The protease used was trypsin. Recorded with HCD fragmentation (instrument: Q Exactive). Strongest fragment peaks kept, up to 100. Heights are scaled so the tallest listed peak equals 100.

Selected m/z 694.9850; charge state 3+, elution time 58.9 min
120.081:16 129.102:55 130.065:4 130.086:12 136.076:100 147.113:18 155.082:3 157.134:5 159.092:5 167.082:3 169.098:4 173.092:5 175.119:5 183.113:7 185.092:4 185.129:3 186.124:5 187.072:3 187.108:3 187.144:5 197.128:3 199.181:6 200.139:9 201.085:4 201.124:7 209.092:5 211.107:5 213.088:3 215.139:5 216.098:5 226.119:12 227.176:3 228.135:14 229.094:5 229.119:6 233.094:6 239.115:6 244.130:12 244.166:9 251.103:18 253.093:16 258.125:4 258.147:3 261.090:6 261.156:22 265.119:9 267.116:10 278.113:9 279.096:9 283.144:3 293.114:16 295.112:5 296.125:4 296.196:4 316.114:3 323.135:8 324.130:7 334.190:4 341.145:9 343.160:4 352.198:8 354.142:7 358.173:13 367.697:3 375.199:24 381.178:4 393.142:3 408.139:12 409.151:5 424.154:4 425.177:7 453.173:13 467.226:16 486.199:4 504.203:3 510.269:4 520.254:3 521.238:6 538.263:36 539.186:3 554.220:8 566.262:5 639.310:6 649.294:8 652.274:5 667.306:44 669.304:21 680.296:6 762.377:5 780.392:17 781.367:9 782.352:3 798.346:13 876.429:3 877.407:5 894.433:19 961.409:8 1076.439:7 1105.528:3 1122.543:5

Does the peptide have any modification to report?
No modification to report.

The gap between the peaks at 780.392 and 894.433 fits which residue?
The distance between the peaks is 114.041, which fits the residue mass of asparagine (N), 114.043.

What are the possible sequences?
LTHDAELNLDYEMYNNK (very high, 99%)

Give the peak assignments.
| m/z | ion |
|---|---|
| 136.076 | imm Y |
| 129.102 | y1-H2O |
| 667.306 | b6 |
| 538.263 | b5 |
| 375.199 | y3 |
| 261.156 | y2 |
| 669.304 | y5 |
| 894.433 | b8 |
| 147.113 | y1 |
| 251.103 | int(DY-CO) |
| 780.392 | b7 |
| 293.114 | int(YE) |
| 253.093 | int(HD) |
| 467.226 | b4 |
| 228.135 | int(LN) |
| 453.173 | int(HDAE) |
| 358.173 | y3-NH3 |
| 798.346 | y6 |
| 130.086 | y1-NH3 |
| 408.139 | int(DYE) |
| 244.130 | y2-NH3 |
| 267.116 | int(MY-CO) |
| 278.113 | int(YN) |
| 279.096 | int(DY) |
| 200.139 | int(LN-CO) |
| 265.119 | int(YE-CO) |
| 961.409 | y7 |
| 649.294 | b6-H2O |
| 352.198 | b3 |
| 201.124 | int(LD-CO) |
| 354.142 | int(THD) |
| 324.130 | int(HDA) |
| 425.177 | int(THDA) |
| 1076.439 | y8 |
| 233.094 | int(EM-CO) |
| 521.238 | y4-NH3 |
| 639.310 | a6 |
| 239.115 | int(TH) |
| 261.090 | int(EM) |
| 229.119 | int(LD) |
| 409.151 | int(MYN) |
| 1122.543 | b10 |
| 762.377 | b7-H2O |
| 295.112 | int(MY) |
| 187.144 | a2 |
| 173.092 | int(AE-CO) |
| 877.407 | b8-NH3 |
| 215.139 | b2 |
| 229.094 | int(NN) |
| 510.269 | a5 |
| 201.085 | int(AE) |
| 334.190 | b3-H2O |
| 424.154 | int(YEM) |
| 343.160 | int(NLD) |
| 197.128 | b2-H2O |
| 316.114 | int(DAE) |
| 876.429 | b8-H2O |
| 520.254 | b5-H2O |
| 187.072 | int(DA) |

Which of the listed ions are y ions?
y1, y2, y3, y5, y6, y7 and y8.

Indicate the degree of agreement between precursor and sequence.
Computed m/z 694.9861, giving -1.6 ppm error.

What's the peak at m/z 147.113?
The peak at m/z 147.113 belongs to y1, i.e. the last residue (K), charge 1+.